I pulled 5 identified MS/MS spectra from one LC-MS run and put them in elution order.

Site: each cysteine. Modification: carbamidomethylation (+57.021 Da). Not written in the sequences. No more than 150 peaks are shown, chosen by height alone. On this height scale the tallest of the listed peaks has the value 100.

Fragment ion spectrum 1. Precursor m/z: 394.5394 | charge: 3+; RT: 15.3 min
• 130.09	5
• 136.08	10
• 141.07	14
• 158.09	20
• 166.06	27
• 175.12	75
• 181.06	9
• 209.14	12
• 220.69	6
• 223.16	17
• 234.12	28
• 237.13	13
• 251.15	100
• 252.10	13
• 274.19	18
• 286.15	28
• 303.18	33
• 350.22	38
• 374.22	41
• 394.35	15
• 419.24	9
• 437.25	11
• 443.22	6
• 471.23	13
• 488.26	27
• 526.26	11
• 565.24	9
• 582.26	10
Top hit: LHVSEQNAQR [secure, 99%]
Calculated mass: 1180.5949 Da; Source protein: Apolipoprotein B (APOB, A0A3Q2HRX3); Residues: 330-339; Organism: Equus caballus
Assignments: 251.15 b2, 175.12 y1, 374.22 y3, 350.22 b3, 303.18 y2, 286.15 y2-NH3, 488.26 y4, 158.09 y1-NH3, 223.16 a2, 471.23 y4-NH3, 237.13 int(HV), 209.14 int(HV-CO), 437.25 b4, 419.24 b4-H2O

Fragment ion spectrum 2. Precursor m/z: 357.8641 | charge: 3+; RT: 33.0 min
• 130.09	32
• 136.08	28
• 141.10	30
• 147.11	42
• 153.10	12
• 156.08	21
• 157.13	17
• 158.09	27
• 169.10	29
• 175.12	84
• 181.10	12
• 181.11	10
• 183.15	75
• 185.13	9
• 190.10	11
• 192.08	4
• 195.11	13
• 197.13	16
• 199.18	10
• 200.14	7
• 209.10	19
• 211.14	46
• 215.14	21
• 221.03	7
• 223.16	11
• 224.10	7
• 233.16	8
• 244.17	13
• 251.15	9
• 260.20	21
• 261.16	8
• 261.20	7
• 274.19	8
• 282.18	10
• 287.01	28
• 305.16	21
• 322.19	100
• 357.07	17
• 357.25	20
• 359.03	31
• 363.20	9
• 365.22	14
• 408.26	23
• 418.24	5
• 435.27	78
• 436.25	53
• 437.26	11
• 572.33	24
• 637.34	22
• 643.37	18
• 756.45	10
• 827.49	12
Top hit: M(+15.99)PALAHIFR [secure, 99%]
Calculated mass: 1070.5695 Da; Source protein: Guanine deaminase (GDA, A0A9L0RZV4); Residues: 6-14; Organism: Equus caballus
Assignments: 322.19 y2, 175.12 y1, 435.27 y3, 436.25 b5-CH4SO, 158.09 y1-NH3, 572.33 y4, 305.16 y2-NH3, 643.37 y5, 365.22 b4-CH4SO, 181.10 b2-CH4SO, 827.49 y7, 437.26 b5-CH4SO M+1, 282.18 int(PAL), 756.45 y6, 418.24 y3-NH3

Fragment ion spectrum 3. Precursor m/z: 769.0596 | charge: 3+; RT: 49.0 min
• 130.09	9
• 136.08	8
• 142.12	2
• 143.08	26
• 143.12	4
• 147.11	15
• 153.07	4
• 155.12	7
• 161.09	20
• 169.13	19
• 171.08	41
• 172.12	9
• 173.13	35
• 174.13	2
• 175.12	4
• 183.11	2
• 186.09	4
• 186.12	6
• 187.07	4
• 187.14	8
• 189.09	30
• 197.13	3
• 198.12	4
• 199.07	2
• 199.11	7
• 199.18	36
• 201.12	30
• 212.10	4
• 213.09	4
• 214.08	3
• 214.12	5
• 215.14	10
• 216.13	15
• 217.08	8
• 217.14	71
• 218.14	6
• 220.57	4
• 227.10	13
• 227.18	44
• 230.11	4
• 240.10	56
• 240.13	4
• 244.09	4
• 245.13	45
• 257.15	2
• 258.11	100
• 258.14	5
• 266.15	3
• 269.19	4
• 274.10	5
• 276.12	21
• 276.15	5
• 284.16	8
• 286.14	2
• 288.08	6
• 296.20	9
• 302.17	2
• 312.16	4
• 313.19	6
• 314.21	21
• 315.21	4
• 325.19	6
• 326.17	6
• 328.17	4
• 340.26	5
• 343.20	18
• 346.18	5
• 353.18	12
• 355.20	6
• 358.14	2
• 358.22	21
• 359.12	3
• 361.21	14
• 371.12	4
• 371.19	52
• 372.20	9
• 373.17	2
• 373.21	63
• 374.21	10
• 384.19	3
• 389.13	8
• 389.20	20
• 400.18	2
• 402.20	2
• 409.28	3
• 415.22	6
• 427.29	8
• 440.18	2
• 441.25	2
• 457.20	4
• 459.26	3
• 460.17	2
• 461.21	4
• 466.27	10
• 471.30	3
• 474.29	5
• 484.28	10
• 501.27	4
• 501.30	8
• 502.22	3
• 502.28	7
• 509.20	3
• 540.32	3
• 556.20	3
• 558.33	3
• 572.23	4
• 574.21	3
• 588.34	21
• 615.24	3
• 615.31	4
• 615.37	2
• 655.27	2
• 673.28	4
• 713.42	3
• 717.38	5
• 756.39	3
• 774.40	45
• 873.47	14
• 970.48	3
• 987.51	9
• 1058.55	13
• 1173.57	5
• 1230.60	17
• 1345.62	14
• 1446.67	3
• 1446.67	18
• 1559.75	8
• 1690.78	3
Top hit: STSIIIMLTDGDANVGESKPEK [secure, 99%]
Calculated mass: 2304.1519 Da; Source protein: Inter-alpha-trypsin inhibitor heavy chain H3 (ITIH3, F7AE68); Residues: 379-400; Organism: Equus caballus
Assignments: 258.11 b3-H2O, 217.14 int(IM-CO), 373.21 y3, 371.19 b4-H2O, 245.13 int(IM), 774.40 y7, 227.18 int(II), 171.08 b2-H2O, 199.18 int(II-CO), 173.13 int(SI-CO), 201.12 int(SI), 189.09 b2, 358.22 int(IIM), 276.12 b3, 314.21 int(SII), 588.34 y5, 389.20 b4, 161.09 a2, 1446.67 y14, 1230.60 y12, 216.13 int(SK), 147.11 y1, 361.21 a4, 873.47 y8, 1345.62 y13, 1058.55 y10, 227.10 int(PE), 374.21 y3 M+1, 484.28 b5-H2O, 215.14 int(LT), 296.20 int(SII-H2O), 987.51 y9, 372.20 b4-H2O M+1, 130.09 y1-NH3, 217.08 int(TD), 284.16 int(TSI-H2O), 427.29 int(SIII), 389.13 int(TDGD), 1559.75 y15, 501.30 y4, 187.14 int(LT-CO), 502.28 b5, 199.11 int(PE-CO), 218.14 int(IM-CO) M+1, 288.08 int(DGD), 355.20 y3-H2O, 186.12 int(NV-CO), 474.29 a5, 214.12 int(NV), 717.38 y6, 258.14 y2-H2O, 276.15 y2, 274.10 int(TDG), 346.18 int(MLT), 1173.57 y11, 340.26 int(III), 315.21 int(SII) M+1, 328.17 int(MLT-H2O), 461.21 int(MLTD), 186.09 int(AN), 198.12 int(SK-H2O), 244.09 int(GDA), 187.07 int(DA), 197.13 int(LT-H2O), 970.48 y9-NH3, 756.39 y7-H2O, 471.30 int(IIIM), 359.12 int(DGDA), 459.26 int(IMLT), 286.14 int(VGE), 358.14 int(GDAN), 199.07 int(TD-H2O), 615.37 b6, 373.17 int(VGES), 402.20 int(GESK), 400.18 int(DANV), 302.17 int(TSI), 183.11 int(SI-H2O), 174.13 int(SI-CO) M+1

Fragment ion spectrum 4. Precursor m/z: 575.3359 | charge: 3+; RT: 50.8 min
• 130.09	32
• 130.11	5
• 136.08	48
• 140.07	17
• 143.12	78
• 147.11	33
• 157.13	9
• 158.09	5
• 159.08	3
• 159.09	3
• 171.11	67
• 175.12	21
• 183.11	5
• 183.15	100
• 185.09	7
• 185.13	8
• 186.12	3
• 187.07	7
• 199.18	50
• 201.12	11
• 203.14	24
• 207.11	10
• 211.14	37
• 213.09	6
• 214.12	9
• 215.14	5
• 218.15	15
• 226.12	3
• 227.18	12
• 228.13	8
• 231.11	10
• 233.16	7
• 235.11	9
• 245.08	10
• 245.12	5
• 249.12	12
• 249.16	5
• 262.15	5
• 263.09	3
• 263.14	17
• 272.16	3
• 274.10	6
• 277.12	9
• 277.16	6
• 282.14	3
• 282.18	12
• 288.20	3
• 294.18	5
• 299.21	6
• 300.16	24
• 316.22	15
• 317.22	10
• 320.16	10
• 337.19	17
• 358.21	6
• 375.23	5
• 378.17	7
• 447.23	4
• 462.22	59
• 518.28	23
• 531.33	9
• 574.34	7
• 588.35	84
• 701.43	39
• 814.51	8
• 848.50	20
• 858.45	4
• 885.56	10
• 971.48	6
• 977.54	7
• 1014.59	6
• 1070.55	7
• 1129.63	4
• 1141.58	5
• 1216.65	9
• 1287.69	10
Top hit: LLPLASDEALIRDVAK [secure, 99%]
Calculated mass: 1722.9880 Da; Source protein: Alpha-1,4 glucan phosphorylase (PYGB, F6ZD04); Residues: 522-537; Organism: Equus caballus
Assignments: 588.35 y5, 199.18 a2, 701.43 y6, 147.11 y1, 130.09 y1-NH3, 218.15 y2, 227.18 b2, 282.18 int(PLA), 201.12 y2-NH3, 1287.69 y12, 885.56 y8, 317.22 y3, 1216.65 y11, 814.51 y7, 1014.59 y9, 299.21 y3-H2O, 274.10 int(ASD), 1129.63 y10, 272.16 int(LAS)

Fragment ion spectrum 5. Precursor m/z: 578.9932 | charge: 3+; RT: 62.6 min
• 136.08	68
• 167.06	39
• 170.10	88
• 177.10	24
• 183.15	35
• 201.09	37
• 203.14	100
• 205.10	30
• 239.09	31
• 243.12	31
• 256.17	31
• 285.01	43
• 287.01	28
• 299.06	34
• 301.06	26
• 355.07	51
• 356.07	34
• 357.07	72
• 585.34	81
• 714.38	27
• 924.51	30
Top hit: AALLAELEPLEPEALR [probable, 90%]
Calculated mass: 1733.9564 Da; Source protein: UDP-N-acetylhexosamine pyrophosphorylase-like protein 1 (UAP1L1, A0A3Q2GW03); Residues: 32-47; Organism: Equus caballus
Assignments: 585.34 y5, 256.17 b3, 924.51 y8, 714.38 y6

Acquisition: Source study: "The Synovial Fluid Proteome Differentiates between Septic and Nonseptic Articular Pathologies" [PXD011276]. Organism of origin: Equus caballus. Sample details: material: synovial fluid; health: healthy; collection: post mortem, abattoir; extract: ProteoMiner low-abundance protein enrichment, on-bead tryptic digest. Cleaved with trypsin. Measured on Q Exactive.